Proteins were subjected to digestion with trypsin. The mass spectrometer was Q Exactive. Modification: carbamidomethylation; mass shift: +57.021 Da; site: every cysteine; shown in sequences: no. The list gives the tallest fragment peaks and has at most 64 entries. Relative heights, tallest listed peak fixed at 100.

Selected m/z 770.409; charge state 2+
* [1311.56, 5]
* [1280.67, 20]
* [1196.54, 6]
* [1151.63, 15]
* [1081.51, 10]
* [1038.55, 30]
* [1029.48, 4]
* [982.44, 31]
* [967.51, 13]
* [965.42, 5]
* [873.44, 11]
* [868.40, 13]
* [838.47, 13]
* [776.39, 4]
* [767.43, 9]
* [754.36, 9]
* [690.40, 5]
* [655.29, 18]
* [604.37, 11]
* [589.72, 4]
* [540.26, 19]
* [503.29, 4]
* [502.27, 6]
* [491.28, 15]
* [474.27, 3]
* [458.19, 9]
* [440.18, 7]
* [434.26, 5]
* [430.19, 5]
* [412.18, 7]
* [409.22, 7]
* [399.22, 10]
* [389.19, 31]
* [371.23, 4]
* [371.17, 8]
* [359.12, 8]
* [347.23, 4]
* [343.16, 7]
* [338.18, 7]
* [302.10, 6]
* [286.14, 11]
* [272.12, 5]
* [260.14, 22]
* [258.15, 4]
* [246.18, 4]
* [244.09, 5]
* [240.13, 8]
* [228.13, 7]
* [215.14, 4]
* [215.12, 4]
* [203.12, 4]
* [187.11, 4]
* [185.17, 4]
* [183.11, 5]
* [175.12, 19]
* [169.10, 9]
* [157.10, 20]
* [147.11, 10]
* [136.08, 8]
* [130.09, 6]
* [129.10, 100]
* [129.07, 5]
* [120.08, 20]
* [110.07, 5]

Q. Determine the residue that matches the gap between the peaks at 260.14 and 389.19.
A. The gap comes to 129.05. The residue that fits is glutamate (E), residue mass 129.04.

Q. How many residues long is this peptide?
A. 14 residues in total.

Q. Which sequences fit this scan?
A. MKEIAEAYLGSTVK (secure, 99%)

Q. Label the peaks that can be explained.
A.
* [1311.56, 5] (?)
* [1280.67, 20] (y12)
* [1196.54, 6] (?)
* [1151.63, 15] (y11)
* [1081.51, 10] (?)
* [1038.55, 30] (y10)
* [1029.48, 4] (?)
* [982.44, 31] (?)
* [967.51, 13] (y9)
* [965.42, 5] (?)
* [873.44, 11] (?)
* [868.40, 13] (?)
* [838.47, 13] (y8)
* [776.39, 4] (?)
* [767.43, 9] (y7)
* [754.36, 9] (?)
* [690.40, 5] (?)
* [655.29, 18] (?)
* [604.37, 11] (y6)
* [589.72, 4] (?)
* [540.26, 19] (?)
* [503.29, 4] (?)
* [502.27, 6] (b4)
* [491.28, 15] (y5)
* [474.27, 3] (a4)
* [458.19, 9] (?)
* [440.18, 7] (?)
* [434.26, 5] (y4)
* [430.19, 5] (?)
* [412.18, 7] (?)
* [409.22, 7] (?)
* [399.22, 10] (?)
* [389.19, 31] (b3)
* [371.23, 4] (internal KEI)
* [371.17, 8] (b3-H2O)
* [359.12, 8] (?)
* [347.23, 4] (y3)
* [343.16, 7] (?)
* [338.18, 7] (?)
* [302.10, 6] (?)
* [286.14, 11] (?)
* [272.12, 5] (internal AEA)
* [260.14, 22] (b2)
* [258.15, 4] (internal LGS)
* [246.18, 4] (y2)
* [244.09, 5] (?)
* [240.13, 8] (internal LGS-H2O)
* [228.13, 7] (?)
* [215.14, 4] (?)
* [215.12, 4] (?)
* [203.12, 4] (?)
* [187.11, 4] (?)
* [185.17, 4] (?)
* [183.11, 5] (?)
* [175.12, 19] (?)
* [169.10, 9] (?)
* [157.10, 20] (?)
* [147.11, 10] (y1)
* [136.08, 8] (imm. Y)
* [130.09, 6] (y1-NH3)
* [129.10, 100] (y1-H2O)
* [129.07, 5] (?)
* [120.08, 20] (?)
* [110.07, 5] (?)

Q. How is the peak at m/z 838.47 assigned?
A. m/z 838.47 is due to y8, that is, the last 8 residues (AYLGSTVK), charge 1+.

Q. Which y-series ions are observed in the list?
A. y1, y2, y3, y4, y5, y6, y7, y8, y9, y10, y11 and y12.

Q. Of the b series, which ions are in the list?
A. b2, b3 and b4.

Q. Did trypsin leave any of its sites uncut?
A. Uncut after K2; total 1.